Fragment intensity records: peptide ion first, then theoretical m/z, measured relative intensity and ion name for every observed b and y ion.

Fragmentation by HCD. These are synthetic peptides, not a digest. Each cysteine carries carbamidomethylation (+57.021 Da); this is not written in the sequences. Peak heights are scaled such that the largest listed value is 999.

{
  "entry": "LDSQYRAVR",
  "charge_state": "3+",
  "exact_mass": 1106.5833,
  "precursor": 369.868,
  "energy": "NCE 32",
  "masses": [175.119, 229.118, 251.166, 274.187, 332.698, 345.224, 396.727, 440.243, 467.243, 497.757, 501.326, 664.389],
  "heights": [262, 41, 10, 36, 46, 97, 32, 999, 29, 965, 4, 10],
  "label": ["y1", "b2", "y4++", "y2", "y5++", "y3", "y6++", "y7++", "b8++", "y8++", "y4", "y5"]
}

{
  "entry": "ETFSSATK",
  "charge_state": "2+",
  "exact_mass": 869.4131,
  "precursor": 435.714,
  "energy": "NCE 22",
  "masses": [147.113, 231.098, 247.134, 248.160, 319.198, 320.669, 371.193, 378.166, 406.230, 493.262, 640.330, 741.378],
  "heights": [116, 84, 4, 143, 196, 516, 58, 3, 517, 999, 603, 47],
  "label": ["y1", "b2", "y5++", "y2", "y3", "y6++", "y7++", "b3", "y4", "y5", "y6", "y7"]
}

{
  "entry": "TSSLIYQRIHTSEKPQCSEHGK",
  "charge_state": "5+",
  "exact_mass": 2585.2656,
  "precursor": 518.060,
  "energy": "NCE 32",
  "masses": [147.113, 189.087, 204.134, 341.193, 471.709, 598.629, 641.315, 643.793, 694.317, 695.669, 733.364, 771.059, 942.410],
  "heights": [209, 193, 170, 96, 265, 69, 296, 111, 169, 999, 800, 116, 323],
  "label": ["y1", "b2", "y2", "y3", "y8++", "y15+++", "y16+++", "y11++", "y12++", "y17+++", "y18+++", "y19+++", "y8"]
}

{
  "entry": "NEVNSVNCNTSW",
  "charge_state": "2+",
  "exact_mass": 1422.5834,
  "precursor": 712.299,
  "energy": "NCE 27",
  "masses": [205.097, 244.093, 292.129, 343.161, 393.177, 457.204, 507.220, 544.236, 643.305, 757.348, 781.293, 917.378, 1081.437, 1132.469],
  "heights": [957, 999, 909, 723, 56, 192, 63, 210, 147, 69, 303, 118, 89, 152],
  "label": ["y1", "b2", "y2", "b3", "y3", "b4", "y4", "b5", "b6", "b7", "y6", "b8", "y9", "b10"]
}

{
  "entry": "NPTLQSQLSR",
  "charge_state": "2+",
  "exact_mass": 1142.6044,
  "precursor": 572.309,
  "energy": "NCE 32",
  "masses": [175.119, 212.103, 262.151, 313.151, 359.696, 375.235, 416.238, 426.235, 466.762, 503.294, 515.288, 554.293, 590.326, 641.325, 718.384, 769.384, 831.468, 932.516, 1029.569],
  "heights": [93, 303, 186, 93, 23, 135, 19, 28, 12, 144, 382, 25, 809, 7, 999, 4, 823, 437, 38],
  "label": ["y1", "b2", "y2", "b3", "y6++", "y3", "y7++", "b4", "y8++", "y4", "y9++", "b5", "y5", "b6", "y6", "b7", "y7", "y8", "y9"]
}

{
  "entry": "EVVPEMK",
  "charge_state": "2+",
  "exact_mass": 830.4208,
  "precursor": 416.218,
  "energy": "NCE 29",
  "masses": [147.113, 229.118, 252.628, 278.153, 302.162, 407.196, 504.249, 603.317],
  "heights": [89, 129, 196, 411, 27, 57, 999, 222],
  "label": ["y1", "b2", "y4++", "y2", "y5++", "y3", "y4", "y5"]
}

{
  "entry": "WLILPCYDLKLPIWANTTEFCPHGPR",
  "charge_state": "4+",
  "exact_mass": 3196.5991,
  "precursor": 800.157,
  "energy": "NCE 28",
  "masses": [175.119, 272.172, 282.156, 300.171, 329.193, 413.255, 435.706, 526.339, 563.305, 693.815, 723.336, 786.854, 870.404, 891.430, 891.923, 929.124, 948.465, 999.447, 1004.514, 1069.054, 1100.494, 1315.585, 1336.641, 1386.622],
  "heights": [179, 999, 58, 961, 108, 443, 71, 86, 334, 81, 181, 186, 349, 915, 160, 258, 176, 237, 157, 130, 288, 142, 178, 108],
  "label": ["y1", "y2", "y5++", "b2", "y3", "b3", "y7++", "b4", "y5", "y12++", "y6", "y13++", "y7", "y22+++", "y15++", "y23+++", "y16++", "y8", "y25+++", "y18++", "y9", "y11", "y22++", "y12"]
}

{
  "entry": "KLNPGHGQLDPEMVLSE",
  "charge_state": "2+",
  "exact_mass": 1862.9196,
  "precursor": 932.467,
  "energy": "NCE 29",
  "masses": [148.060, 235.092, 242.186, 348.177, 356.229, 447.245, 510.303, 530.780, 578.285, 579.307, 643.828, 647.362, 704.384, 706.330, 709.348, 758.882, 804.381, 815.424, 832.442, 858.941, 945.526, 1060.553, 1286.649, 1417.689, 1516.758],
  "heights": [58, 206, 23, 94, 120, 15, 19, 166, 22, 51, 740, 106, 34, 18, 999, 874, 90, 297, 59, 108, 95, 500, 55, 47, 26],
  "label": ["y1", "y2", "b2", "y3", "b3", "y4", "b5", "b10++", "y5", "b11++", "b12++", "b6", "b7", "y13++", "b13++", "b14++", "y7", "b15++", "b8", "b16++", "b9", "b10", "b12", "b13", "b14"]
}

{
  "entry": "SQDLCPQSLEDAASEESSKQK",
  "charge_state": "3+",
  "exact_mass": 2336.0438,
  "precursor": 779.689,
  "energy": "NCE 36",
  "masses": [147.113, 216.098, 275.171, 331.125, 403.266, 444.209, 461.727, 490.298, 577.330, 590.278, 604.240, 706.373, 754.857, 818.887, 835.416, 867.413, 922.448, 947.428, 993.485, 1064.522, 1158.510, 1179.549, 1308.591, 1421.675, 1508.708, 1636.766, 1733.819],
  "heights": [60, 666, 106, 999, 98, 120, 19, 91, 190, 12, 73, 147, 22, 22, 93, 243, 249, 48, 197, 191, 16, 159, 170, 70, 161, 14, 34],
  "label": ["y1", "b2", "y2", "b3", "y3", "b4", "y8++", "y4", "y5", "y11++", "b5", "y6", "y14++", "y15++", "y7", "y16++", "y8", "y17++", "y9", "y10", "b10", "y11", "y12", "y13", "y14", "y15", "y16"]
}

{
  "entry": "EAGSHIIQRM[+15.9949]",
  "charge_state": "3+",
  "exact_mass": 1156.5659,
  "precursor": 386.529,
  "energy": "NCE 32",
  "masses": [166.053, 322.154, 407.224, 450.213, 479.250, 563.297, 676.381],
  "heights": [522, 127, 380, 562, 458, 999, 700],
  "label": ["y1", "y2", "y6++", "y3", "y8++", "y4", "y5"]
}

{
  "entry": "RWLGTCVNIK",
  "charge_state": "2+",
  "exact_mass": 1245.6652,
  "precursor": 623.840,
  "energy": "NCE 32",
  "masses": [147.113, 260.197, 343.188, 374.240, 387.689, 437.224, 456.272, 473.308, 494.245, 513.293, 550.787, 614.341, 774.372, 791.408, 873.440, 904.492, 987.483, 1090.571, 1100.567],
  "heights": [656, 343, 47, 200, 38, 76, 119, 37, 98, 70, 135, 228, 467, 75, 433, 26, 999, 64, 230],
  "label": ["y1", "y2", "b2", "y3", "b6++", "b7++", "b3", "y4", "b8++", "b4", "b9++", "b5", "b6", "y7", "b7", "y8", "b8", "y9", "b9"]
}

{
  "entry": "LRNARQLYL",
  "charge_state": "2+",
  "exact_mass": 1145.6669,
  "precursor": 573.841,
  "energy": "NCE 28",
  "masses": [132.102, 270.192, 295.165, 306.190, 370.220, 384.235, 408.249, 426.762, 508.293, 517.299, 611.374, 692.409, 763.446, 877.489],
  "heights": [25, 43, 127, 33, 46, 22, 9, 62, 151, 999, 24, 14, 32, 135],
  "label": ["y1", "b2", "y2", "b5++", "b6++", "b3", "y3", "b7++", "b8++", "y8++", "b5", "y5", "y6", "y7"]
}

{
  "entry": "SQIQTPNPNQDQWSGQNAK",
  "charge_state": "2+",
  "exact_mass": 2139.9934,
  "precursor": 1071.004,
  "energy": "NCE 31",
  "masses": [216.098, 329.182, 332.193, 457.241, 460.251, 517.273, 558.288, 604.305, 686.816, 743.837, 790.384, 792.363, 842.887, 918.443, 1033.470, 1161.528, 1275.571, 1372.624, 1486.667, 1583.720, 1684.767],
  "heights": [975, 270, 94, 112, 45, 153, 180, 310, 381, 41, 172, 254, 111, 167, 190, 79, 69, 764, 79, 999, 190],
  "label": ["b2", "b3", "y3", "b4", "y4", "y5", "b5", "y6", "y12++", "y13++", "y7", "y14++", "y15++", "y8", "y9", "y10", "y11", "y12", "y13", "y14", "y15"]
}